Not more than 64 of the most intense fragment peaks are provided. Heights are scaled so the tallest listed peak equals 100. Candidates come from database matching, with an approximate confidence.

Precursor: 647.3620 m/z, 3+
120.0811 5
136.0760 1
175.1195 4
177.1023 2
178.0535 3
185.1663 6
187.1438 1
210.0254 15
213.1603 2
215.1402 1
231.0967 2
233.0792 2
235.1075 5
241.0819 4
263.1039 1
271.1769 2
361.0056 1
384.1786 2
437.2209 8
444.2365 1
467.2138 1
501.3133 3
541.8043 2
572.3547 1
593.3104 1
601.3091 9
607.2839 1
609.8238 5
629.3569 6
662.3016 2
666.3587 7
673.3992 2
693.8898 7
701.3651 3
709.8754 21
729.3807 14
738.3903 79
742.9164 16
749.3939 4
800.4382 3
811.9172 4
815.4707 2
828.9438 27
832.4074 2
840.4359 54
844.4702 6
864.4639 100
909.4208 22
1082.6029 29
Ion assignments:
120.08: immonium F
175.12: y1
185.17: a2
213.16: b2
541.80: y11++
742.92: y14++
800.44: y15++
828.94: y16++
864.46: y17++
1082.60: y11
Suggested sequence: LVAGDVFRPPANSASLAVR
Probability: 90%
Backbone bonds with an ion: 6 of 18; Source protein: Transmembrane 9 superfamily member (CHLRE_12g494350v5, A0A2K3D1S0); Position in protein: 376-394; Species: Chlamydomonas reinhardtii

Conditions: In terms of species, the sample is from Chlamydomonas reinhardtii. Lipid droplets isolated by sucrose gradient flotation from French-press lysed N-starved cells, detergent and salt washed, trypsin digested, nanoLC-MS/MS on Q Exactive HF, label-free. Sample conditions: material: isolated lipid droplets; treatment: nitrogen starvation; genotype: wild type. The proteins were cleaved with trypsin. Instrument: Q Exactive HF.